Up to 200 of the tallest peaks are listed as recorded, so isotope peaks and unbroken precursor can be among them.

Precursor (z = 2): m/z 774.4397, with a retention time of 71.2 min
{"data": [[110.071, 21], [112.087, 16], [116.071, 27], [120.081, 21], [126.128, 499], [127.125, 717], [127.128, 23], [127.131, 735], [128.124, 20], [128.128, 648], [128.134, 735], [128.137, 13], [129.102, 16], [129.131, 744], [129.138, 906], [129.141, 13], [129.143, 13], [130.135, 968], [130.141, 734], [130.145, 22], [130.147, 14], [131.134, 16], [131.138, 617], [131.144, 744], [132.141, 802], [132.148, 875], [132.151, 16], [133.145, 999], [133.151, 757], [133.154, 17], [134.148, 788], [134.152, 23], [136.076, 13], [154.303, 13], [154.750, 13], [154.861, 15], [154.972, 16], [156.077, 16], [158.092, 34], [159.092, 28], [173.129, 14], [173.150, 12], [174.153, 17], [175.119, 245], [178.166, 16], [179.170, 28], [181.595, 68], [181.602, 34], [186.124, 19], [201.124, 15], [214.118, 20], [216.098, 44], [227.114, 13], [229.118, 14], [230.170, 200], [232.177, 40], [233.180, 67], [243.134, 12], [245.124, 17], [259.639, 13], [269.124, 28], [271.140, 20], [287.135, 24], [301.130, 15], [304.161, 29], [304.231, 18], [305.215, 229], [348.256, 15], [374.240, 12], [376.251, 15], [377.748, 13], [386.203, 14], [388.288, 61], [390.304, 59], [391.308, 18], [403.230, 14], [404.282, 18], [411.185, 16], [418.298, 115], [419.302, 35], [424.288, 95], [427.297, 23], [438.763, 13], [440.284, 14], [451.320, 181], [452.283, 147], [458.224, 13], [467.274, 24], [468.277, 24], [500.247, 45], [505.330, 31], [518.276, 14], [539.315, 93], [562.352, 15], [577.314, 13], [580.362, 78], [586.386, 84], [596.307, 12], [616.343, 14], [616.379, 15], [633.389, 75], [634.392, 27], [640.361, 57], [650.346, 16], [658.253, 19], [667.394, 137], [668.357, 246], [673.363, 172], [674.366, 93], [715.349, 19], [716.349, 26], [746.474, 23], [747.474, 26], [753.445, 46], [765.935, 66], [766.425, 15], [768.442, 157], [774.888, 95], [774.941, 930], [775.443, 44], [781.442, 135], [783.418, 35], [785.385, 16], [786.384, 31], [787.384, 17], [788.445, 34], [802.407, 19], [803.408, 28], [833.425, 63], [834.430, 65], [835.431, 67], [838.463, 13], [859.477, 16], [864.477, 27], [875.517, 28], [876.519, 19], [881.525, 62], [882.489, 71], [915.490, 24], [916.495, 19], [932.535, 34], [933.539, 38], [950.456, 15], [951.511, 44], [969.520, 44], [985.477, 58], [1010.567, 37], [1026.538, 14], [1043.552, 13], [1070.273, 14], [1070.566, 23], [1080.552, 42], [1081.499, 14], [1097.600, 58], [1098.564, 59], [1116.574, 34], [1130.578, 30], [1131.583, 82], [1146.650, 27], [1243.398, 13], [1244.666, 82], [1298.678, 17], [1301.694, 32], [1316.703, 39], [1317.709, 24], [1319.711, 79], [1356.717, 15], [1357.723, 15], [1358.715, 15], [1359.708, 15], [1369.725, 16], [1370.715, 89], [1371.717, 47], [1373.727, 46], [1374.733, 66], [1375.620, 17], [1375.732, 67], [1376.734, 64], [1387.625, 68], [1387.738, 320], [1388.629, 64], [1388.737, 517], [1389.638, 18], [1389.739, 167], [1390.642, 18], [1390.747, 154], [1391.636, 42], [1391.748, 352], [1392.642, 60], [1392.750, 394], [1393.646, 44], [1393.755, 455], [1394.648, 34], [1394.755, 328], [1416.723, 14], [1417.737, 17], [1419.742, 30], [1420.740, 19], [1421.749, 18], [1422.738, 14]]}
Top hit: [+304.2071]-LSQLEGVNVER (fairly high, 90%)
Modifications: a TMTpro tag on the N-terminus; Precursor mass error: +0.6 ppm; Intensity explained: 61%; Bond coverage: 9 of 10
Peaks accounted for:
175.119  y1
304.161  y2
403.230  y3
616.343  y5
673.363  y6
802.407  y7
915.490  y8
1043.552  y9
1130.578  y10
418.298  b1
505.330  b2
633.389  b3
746.474  b4
875.517  b5
932.535  b6
158.092  y1-NH3
287.135  y2-NH3
386.203  y3-NH3
500.247  y4-NH3
785.385  y7-NH3
390.304  a1
112.087  imm R-NH3
305.215  intact tag
126.128  reporter
127.125  reporter
127.128  reporter
127.131  reporter
128.124  reporter
128.128  reporter
128.134  reporter
128.137  reporter
129.131  reporter
129.138  reporter
129.141  reporter
129.143  reporter
130.135  reporter
130.141  reporter
130.145  reporter
130.147  reporter
131.134  reporter
131.138  reporter
131.144  reporter
132.141  reporter
132.148  reporter
132.151  reporter
133.145  reporter
133.151  reporter
133.154  reporter
134.148  reporter
134.152  reporter
391.308  a1 M+1
419.302  b1 M+1
634.392  b3 M+1
674.366  y6 M+1
876.519  b5 M+1
916.495  y8 M+1
933.539  b6 M+1

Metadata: Organism(s): Mus musculus. Mouse liver proteins digested with trypsin, peptides labelled with TMTpro 16-plex, pooled 1:1 across channels, C18 SPE; Orbitrap Eclipse LC-MS with hrMS2, SPS-MS3 or RTS-MS3 acquisition, with or without FAIMS. Experimental condition: material: liver; mixed channels: liver from 8 mouse strains (129S1/SvImJ, A/J, C57BL/6J, CAST/EiJ, NOD/ShiLtJ, NZO/HlLtJ, PWK/PhJ, WSB/EiJ). Protein cleavage by trypsin. How were the spectra acquired? On Orbitrap Eclipse, using HCD.